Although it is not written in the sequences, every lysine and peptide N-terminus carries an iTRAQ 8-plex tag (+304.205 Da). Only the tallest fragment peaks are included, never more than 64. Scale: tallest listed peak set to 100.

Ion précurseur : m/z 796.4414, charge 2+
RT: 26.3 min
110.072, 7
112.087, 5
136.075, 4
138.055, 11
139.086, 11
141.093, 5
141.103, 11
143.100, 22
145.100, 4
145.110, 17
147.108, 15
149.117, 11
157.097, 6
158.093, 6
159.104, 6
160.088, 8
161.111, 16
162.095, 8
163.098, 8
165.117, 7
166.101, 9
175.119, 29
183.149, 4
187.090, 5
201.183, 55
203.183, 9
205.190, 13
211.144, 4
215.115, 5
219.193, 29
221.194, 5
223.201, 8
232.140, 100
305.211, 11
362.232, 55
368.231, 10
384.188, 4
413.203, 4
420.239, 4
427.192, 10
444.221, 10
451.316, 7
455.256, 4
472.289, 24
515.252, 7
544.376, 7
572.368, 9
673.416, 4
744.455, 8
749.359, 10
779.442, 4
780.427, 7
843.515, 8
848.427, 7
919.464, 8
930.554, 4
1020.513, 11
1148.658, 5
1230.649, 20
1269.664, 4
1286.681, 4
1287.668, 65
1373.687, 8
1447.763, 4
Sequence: GPITAVSFAPDGR, probability 99%
PTMs: only the fixed ones
Monoisotopic mass: 1590.8673 Da
Precursor mass error: +0.6 ppm
Share of listed intensity explained: 42%
Bond coverage: 10 of 12
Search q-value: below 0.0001
Fragment assignments: imm R-NH3 112.087; y1-NH3 158.093; y1 175.119; y2-NH3 215.115; y2 232.140; cleaved tag 305.211; b1 362.232; y4-NH3 427.192; y4 444.221; y5 515.252; a3 544.376; b3 572.368; b4 673.416; b5 744.455; y7 749.359; b6 843.515; y8 848.427; y9 919.464; b7 930.554; y10 1020.513; b9 1148.658; y12 1230.649

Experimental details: Sample source (organism): Acanthochromis polyacanthus. Sample conditions: material: whole brain; time: juvenile, 5 weeks old; extract: protein, tryptic peptides, SCX fractionated; mixed channels: control and elevated CO2 (short-term, long-term, inter-generational) for sensitive and tolerant parental phenotypes. Enzyme: trypsin. Analysis was carried out on Q Exactive HF.